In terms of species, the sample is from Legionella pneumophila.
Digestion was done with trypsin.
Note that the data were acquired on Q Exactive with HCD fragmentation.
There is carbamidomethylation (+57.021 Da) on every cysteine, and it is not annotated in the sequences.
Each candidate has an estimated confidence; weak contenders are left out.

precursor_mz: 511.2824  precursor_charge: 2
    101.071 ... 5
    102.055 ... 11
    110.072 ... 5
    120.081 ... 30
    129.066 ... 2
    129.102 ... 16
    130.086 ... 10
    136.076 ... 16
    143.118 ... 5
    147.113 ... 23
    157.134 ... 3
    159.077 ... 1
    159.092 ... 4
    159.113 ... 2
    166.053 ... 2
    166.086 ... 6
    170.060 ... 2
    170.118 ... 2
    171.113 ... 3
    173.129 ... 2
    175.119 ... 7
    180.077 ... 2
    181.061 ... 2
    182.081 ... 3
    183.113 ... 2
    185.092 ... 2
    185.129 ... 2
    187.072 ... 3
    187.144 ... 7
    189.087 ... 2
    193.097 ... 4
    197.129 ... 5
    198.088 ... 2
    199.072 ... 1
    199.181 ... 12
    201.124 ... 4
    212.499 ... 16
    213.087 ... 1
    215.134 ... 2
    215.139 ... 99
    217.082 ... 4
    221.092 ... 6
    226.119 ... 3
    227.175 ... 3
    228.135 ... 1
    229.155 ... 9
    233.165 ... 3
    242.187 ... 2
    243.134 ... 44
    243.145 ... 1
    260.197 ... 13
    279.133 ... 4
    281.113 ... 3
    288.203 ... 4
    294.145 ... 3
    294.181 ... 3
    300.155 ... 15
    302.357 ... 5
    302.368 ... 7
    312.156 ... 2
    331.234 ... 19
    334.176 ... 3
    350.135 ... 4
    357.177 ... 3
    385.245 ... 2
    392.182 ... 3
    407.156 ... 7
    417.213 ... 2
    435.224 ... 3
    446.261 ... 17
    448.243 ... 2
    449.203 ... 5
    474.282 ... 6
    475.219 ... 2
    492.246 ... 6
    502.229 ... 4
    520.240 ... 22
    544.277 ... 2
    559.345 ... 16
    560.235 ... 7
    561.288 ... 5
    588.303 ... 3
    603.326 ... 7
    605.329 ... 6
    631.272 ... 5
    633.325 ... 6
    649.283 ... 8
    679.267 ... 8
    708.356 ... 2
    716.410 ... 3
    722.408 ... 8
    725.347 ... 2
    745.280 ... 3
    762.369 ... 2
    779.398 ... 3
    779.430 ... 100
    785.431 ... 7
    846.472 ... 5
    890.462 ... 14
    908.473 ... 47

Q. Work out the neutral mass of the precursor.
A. The value is 1020.550 Da, the product of (m/z − 1.00728) and 2.

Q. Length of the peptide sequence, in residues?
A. Number of residues: 9.

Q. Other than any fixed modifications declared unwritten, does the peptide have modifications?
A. No, there is none to report.

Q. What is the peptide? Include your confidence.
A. IEGYLDAIK (confidence 99%)

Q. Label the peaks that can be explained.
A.
| m/z | ion |
|---|---|
| 102.055 | E immonium |
| 129.102 | y1-18 |
| 130.086 | y1-17 |
| 136.076 | Y immonium |
| 147.113 | y1 |
| 157.134 | internal-AI-28 |
| 159.077 | internal-EG-28 |
| 185.129 | internal-AI |
| 187.072 | internal-EG |
| 193.097 | internal-GY-28 |
| 215.139 | a2 |
| 221.092 | internal-GY |
| 242.187 | y2-18 |
| 243.134 | b2 |
| 260.197 | y2 |
| 300.155 | b3 |
| 331.234 | y3 |
| 334.176 | internal-GYL |
| 350.135 | internal-EGY |
| 392.182 | internal-YLD |
| 446.261 | y4 |
| 449.203 | internal-GYLD |
| 559.345 | y5 |
| 722.408 | y6 |
| 762.369 | b7 |
| 779.430 | y7 |
| 890.462 | y8-18 |
| 908.473 | y8 |

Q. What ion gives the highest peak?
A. What appears at m/z 779.430 is y7, namely the last 7 residues (GYLDAIK), charge 1+.